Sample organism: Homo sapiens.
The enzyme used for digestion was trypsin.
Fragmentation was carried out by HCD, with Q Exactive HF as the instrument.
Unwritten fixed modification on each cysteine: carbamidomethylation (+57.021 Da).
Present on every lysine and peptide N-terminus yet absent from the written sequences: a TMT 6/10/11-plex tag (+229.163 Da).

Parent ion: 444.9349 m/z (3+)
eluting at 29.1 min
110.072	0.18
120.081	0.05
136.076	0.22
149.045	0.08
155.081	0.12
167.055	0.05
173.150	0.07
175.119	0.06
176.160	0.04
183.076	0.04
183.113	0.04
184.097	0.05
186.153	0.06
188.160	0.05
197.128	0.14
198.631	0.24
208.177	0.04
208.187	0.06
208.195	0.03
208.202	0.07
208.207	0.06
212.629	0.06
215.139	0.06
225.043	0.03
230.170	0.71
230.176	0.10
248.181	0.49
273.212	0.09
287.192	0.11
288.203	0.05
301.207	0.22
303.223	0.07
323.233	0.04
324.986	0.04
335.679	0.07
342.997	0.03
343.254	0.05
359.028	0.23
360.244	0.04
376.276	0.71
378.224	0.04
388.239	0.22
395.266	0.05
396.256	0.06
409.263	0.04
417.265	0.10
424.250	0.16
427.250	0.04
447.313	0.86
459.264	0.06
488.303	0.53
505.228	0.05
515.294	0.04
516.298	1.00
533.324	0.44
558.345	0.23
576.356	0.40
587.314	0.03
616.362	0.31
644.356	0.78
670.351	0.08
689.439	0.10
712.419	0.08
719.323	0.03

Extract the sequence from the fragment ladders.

The precursor is at m/z 444.9349, its charge is 3+, and its neutral mass is 1331.783 Da.

y series read C-terminus first; origin at water plus a proton (19.018):
y1 376.276: +357.258 = K(+229.16)
y2 447.313: +71.037 = A
y3 576.356: +129.043 = E
y4 689.439: +113.083 = L/I
Going from the last y ion to the whole peptide (MH+): 643.35 = a gap that this step does not resolve

Start at 1.007 (a proton) and follow the b series from the N-terminus:
b1 301.207: +300.200 = A with the terminal +229.16
b2 388.239: +87.032 = S
b 516.298: +128.059 = maybe Q, or A + G; order not shown
b 644.356: +128.058 = Q

Reading, N- to C-terminus: AS[128.059 Da]QLEAK (unresolved stretches are given as masses). Leu and Ile weigh the same, so both are written L.

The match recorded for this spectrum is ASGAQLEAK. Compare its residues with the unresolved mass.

The gap of 128.059 is GA, calculated 128.059.
Total: 1331.781 Da calculated, 1331.783 Da from the precursor.

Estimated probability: 99%
Marked peaks: whole tag 230.170 | a(1) 273.212 | b(1) 301.207 | a(2) 360.244 | y(1) 376.276 | b(2) 388.239 | a(3) 417.265 | b(3)-H2O 427.250 | y(2) 447.313 | a(4) 488.303 | b(4) 516.298 | y(3)-H2O 558.345 | y(3) 576.356 | a(5) 616.362 | b(5) 644.356 | y(4) 689.439